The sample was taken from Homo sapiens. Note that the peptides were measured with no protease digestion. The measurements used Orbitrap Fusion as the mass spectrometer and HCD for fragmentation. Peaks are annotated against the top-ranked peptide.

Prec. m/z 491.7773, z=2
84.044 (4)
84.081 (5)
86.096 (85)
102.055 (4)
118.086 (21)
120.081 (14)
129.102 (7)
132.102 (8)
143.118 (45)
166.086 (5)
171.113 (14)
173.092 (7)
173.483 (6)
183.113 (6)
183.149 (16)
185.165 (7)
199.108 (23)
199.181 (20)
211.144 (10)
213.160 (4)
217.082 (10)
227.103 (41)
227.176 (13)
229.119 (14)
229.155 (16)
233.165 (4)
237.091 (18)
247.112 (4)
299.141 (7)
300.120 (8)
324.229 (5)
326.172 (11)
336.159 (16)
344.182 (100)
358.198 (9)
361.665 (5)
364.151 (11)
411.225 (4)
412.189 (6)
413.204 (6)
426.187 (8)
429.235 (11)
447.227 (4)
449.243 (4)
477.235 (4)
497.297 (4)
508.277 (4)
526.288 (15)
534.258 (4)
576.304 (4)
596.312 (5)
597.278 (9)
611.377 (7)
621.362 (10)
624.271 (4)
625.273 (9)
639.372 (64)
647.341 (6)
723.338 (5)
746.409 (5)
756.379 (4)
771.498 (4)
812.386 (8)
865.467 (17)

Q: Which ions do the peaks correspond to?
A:
ion	m/z
y1 +V	118.09
y3 +PE	344.18
y7	756.38
b2 +LL	227.18
b4 +SD	429.24
b5 +P	526.29
b6 +I	639.37
b8 +PE	865.47
y2-H2O	229.12
y3-H2O	326.17
b4-H2O	411.23
b5-H2O	508.28
b6-H2O	621.36
a2	199.18
a6	611.38
internal PI-CO	183.15
internal PE-CO	199.11
internal PI	211.14
internal PE	227.10
internal SDP	300.12
internal LSDP	413.20
immonium E-H2O	84.04
immonium L/I	86.10
immonium E	102.06

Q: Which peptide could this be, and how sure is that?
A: LLSDPIPEV
Certainty: 95%
Further peaks fit a co-eluting peptide: GISEFIVM[Oxidation]A, charge 2, m/z 491.75; its peaks: b2 171.11, y2 237.09, y3 336.16, y4 449.24, b5 534.26, y5 596.31, b6 647.34, b7 746.41, y7 812.39